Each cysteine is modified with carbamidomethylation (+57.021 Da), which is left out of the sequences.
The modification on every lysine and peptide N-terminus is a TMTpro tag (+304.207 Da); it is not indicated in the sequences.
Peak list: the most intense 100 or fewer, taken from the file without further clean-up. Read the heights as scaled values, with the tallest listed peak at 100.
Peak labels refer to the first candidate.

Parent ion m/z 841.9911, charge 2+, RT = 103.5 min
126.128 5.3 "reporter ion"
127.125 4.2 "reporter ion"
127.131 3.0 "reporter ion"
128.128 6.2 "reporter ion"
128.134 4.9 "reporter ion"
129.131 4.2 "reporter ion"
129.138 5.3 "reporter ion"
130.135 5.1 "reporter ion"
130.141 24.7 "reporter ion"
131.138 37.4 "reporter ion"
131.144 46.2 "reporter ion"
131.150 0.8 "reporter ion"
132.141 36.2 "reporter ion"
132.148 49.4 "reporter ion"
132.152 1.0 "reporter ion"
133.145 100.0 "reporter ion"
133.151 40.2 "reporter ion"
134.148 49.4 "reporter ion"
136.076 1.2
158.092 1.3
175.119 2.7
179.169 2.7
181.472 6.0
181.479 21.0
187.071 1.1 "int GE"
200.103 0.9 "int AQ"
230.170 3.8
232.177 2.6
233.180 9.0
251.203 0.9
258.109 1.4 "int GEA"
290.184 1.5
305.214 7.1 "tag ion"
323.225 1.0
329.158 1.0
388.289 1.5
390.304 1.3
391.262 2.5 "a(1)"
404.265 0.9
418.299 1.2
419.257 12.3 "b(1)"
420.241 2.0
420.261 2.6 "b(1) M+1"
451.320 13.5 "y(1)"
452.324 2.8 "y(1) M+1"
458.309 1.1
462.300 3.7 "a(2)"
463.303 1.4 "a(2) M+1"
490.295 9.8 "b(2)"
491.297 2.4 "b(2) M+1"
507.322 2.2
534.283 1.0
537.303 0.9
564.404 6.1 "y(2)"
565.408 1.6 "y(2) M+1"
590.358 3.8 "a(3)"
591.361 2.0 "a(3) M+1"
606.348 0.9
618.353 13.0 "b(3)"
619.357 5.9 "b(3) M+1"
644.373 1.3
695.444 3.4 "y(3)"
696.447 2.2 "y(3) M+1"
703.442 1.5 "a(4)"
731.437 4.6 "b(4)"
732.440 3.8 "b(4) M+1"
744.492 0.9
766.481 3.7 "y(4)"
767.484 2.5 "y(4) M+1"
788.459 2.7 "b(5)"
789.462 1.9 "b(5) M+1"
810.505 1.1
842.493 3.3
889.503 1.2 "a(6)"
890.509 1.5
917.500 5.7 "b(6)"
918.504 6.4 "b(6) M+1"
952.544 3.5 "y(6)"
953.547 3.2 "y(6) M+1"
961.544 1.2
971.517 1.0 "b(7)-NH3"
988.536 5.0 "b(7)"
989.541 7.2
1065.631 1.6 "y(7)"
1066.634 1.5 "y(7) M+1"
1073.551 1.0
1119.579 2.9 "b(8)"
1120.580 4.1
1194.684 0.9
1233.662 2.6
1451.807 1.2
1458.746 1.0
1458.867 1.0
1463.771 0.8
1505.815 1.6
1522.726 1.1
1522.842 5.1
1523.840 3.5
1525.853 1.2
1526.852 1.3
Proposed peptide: NAQLGEAMIK - secure, 99%
Molecular formula: C61[13C]14H129N15[15N]4O21S
Theoretical neutral mass: 1681.9682 Da
Share of listed intensity explained: 84%
Bond coverage: 9 of 9
Precursor neutral mass: 1681.968 Da

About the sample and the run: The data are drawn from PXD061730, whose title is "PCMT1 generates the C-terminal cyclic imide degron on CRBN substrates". Species in the dataset: Homo sapiens and Mus musculus. The study tests whether the enzyme PCMT1 forms the C-terminal cyclic imide degron recognised by cereblon (CRBN), and how PCMT1 and CRBN regulate substrates such as GLUL and PPA1. The deposited runs are high-pH fractions of one TMT-multiplexed proteome of hippocampus from wild-type and Crbn knockout mice, with 4 mice per genotype. Recorded for this sample: run type: fraction series; material: hippocampus; tmt channels: wild type and Crbn knockout mice (4 each); fraction: 10. Cleavage enzyme: trypsin. MS2 spectra: HCD, acquired on Orbitrap Eclipse.